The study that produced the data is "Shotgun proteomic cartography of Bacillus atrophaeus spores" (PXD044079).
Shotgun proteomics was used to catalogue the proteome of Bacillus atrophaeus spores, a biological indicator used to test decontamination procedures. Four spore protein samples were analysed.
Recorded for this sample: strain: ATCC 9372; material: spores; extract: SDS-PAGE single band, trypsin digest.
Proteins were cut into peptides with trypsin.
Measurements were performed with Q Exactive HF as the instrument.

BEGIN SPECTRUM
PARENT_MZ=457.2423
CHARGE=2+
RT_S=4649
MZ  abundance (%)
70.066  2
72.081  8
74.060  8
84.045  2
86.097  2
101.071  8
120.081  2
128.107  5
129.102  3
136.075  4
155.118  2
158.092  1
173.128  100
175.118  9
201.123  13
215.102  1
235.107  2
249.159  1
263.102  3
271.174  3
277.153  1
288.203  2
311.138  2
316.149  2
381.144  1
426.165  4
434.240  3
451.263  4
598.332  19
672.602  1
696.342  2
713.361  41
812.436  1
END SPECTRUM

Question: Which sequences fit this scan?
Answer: {"TVDFYLR": "99%"}

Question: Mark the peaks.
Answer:
72.081  Imm-V
74.060  a1
86.097  Imm-L/I
120.081  Imm-F
136.075  Imm-Y
158.092  y1-17
173.128  a2
175.118  y1
201.123  b2
215.102  VD internal
235.107  DF-28 internal
249.159  YL-28 internal
263.102  DF internal
271.174  y2-17
277.153  YL internal
288.203  y2
311.138  FY internal
316.149  b3
426.165  DFY internal
434.240  y3-17
451.263  y3
598.332  y4
713.361  y5
812.436  y6

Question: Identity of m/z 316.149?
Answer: The peak at m/z 316.149 is assigned to b3, which represents the first 3 residues (TVD), charge 1+.

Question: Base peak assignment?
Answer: It is a2 at m/z 173.128: the first 2 residues (TV), charge 1+, minus CO.